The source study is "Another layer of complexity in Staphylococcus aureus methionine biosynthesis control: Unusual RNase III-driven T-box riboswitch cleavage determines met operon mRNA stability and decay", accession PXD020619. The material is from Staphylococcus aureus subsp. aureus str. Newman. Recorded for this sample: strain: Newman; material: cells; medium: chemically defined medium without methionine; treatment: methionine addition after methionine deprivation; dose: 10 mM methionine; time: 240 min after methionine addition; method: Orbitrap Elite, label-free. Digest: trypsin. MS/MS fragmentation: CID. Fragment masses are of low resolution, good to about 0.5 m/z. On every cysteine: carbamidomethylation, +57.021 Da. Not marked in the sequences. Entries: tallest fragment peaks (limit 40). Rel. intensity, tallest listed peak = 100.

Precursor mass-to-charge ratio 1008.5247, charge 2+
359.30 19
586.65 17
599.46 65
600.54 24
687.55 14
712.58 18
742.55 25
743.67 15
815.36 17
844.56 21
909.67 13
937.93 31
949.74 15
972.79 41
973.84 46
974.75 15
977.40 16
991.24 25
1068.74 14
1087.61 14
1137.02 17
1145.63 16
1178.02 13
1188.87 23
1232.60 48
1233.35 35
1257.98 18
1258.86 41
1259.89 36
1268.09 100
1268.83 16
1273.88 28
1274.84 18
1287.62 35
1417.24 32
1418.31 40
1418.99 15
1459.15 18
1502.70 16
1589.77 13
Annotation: y3 +VLK 359.30, y8 844.56, y9 +E 973.84, y12 +GDI 1258.86, y14 +AE 1459.15, b8 815.36, b12 1273.88, y10-H2O 1068.74, y9 isotope 974.75, y12 isotope 1259.89, b12 isotope 1274.84
Sequence: VSEIEAEGDIETGVN(deam)IVLK (prob. 65%); or another sequence or form (prob. 35%)
Measured neutral mass: 2015.035 Da